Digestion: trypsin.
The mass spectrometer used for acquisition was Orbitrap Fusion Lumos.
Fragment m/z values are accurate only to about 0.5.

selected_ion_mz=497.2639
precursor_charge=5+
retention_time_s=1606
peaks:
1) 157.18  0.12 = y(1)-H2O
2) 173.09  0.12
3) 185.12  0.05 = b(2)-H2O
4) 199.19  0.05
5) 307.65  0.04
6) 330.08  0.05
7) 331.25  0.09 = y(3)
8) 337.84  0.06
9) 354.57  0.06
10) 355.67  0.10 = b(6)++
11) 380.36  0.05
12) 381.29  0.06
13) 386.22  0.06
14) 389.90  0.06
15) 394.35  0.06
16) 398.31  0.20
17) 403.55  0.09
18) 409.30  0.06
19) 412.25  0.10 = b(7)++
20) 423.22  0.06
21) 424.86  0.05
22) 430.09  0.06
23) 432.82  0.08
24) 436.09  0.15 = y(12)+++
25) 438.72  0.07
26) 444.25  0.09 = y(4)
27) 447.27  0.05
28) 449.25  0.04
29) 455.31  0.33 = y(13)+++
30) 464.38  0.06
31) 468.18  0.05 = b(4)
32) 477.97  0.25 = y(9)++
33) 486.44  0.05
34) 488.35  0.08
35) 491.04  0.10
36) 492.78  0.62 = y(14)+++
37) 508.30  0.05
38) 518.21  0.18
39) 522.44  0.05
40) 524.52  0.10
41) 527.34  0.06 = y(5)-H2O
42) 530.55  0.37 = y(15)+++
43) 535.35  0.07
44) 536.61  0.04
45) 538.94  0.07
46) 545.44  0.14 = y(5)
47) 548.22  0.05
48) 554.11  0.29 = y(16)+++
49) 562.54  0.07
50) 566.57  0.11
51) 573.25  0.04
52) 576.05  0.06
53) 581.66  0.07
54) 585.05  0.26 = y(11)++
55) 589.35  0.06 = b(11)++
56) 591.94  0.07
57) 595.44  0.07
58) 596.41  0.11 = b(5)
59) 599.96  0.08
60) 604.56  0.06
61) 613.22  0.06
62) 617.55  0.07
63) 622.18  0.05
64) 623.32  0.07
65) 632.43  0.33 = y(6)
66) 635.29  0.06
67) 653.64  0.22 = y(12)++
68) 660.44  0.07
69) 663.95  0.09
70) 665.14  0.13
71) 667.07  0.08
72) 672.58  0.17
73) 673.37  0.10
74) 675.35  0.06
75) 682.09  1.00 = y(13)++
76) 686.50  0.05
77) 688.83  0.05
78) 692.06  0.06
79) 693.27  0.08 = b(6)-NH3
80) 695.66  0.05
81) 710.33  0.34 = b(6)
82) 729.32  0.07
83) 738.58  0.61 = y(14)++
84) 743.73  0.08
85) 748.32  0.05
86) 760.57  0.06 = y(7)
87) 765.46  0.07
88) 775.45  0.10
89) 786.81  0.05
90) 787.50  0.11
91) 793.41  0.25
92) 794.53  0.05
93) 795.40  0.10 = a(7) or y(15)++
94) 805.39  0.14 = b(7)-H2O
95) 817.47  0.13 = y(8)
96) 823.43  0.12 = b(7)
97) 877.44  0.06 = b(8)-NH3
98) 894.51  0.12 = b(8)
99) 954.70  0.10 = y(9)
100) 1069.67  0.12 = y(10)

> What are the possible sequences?
SDQHQNLAIIGHVDHGKSTLVGR, near certain, 99%